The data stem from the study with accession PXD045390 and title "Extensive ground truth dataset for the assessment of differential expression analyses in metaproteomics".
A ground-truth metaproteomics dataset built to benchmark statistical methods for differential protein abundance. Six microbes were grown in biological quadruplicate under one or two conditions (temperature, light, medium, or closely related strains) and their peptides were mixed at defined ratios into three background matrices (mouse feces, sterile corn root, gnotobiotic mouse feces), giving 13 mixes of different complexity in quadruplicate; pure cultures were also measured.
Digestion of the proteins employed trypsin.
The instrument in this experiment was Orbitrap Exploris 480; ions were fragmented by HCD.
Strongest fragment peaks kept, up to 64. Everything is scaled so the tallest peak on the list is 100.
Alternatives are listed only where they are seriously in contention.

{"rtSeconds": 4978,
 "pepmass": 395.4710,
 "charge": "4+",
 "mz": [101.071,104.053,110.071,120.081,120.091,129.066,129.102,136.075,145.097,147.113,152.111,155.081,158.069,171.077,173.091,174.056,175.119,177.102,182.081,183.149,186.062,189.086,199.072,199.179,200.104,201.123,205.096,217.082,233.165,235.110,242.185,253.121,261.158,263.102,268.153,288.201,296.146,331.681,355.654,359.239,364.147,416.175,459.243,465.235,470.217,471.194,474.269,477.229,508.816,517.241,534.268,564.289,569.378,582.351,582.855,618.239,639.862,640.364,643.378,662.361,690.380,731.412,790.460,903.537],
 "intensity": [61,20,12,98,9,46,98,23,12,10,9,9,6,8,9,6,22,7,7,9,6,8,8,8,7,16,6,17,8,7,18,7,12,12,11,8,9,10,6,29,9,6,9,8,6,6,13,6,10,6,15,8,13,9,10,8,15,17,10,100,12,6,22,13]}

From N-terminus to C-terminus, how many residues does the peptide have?
Its length is 14 residues.

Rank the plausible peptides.
AGATDFLLKPFDRK
Conf.: firm
Alternatives: none

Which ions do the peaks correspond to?
y1 +K 147.113, y2(2+) +R 152.111, y5 +PFD 662.361, y5(2+) 331.681, y6 +K 790.460, y7 +L 903.537, y8(2+) +L 508.816, y9(2+) +F 582.351, y10(2+) +D 639.862, y11(2+) +T 690.380, b2 +AG 129.066, b3 +A 200.104, b5 +TD 416.175, y1-H2O 129.102, a2 101.071, int. AT-CO 145.097, int. AT-H2O 155.081, int. AT 173.091, int. TD-CO 189.086, int. TD-H2O 199.072, int. TD 217.082, int. FL-CO 233.165, int. DF-CO 235.110, int. LK 242.185, int. FL 261.158, int. DF 263.102, immonium F 120.081, y9(2+) 13C 582.855, y10(2+) 13C 640.364

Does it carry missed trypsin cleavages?
The chain stayed uncut after R13, which makes 1.

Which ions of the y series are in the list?
y1, y2, y5, y6, y7, y8, y9, y10 and y11.

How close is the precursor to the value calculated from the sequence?
m/z (calc) = 395.4714; error = -1.1 ppm.